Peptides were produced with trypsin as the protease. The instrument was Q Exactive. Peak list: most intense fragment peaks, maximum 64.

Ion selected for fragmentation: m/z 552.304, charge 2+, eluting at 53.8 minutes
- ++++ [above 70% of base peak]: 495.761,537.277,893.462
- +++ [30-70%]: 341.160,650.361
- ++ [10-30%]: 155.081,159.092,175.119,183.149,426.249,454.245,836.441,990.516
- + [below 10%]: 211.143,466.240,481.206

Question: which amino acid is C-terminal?
Arginine, symbol R.

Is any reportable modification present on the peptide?
No modifications to list.

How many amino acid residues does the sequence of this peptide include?
Its length is 9 residues.

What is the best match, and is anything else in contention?
LPGWIAQYR
Confidence: 0.99
Other candidates: none found

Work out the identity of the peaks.
893.462: y7 | 495.761: y8++ | 537.277: y4 | 650.361: y5 | 341.160: internal-PGW | 836.441: y6 | 159.092: Imm-W | 426.249: a4 | 990.516: y8 | 183.149: a2 | 454.245: b4 | 155.081: internal-PG | 175.119: y1 | 466.240: y3 | 211.143: b2

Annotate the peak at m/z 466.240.
The signal at m/z 466.240 is annotated y3: the last 3 residues (QYR), charge 1+.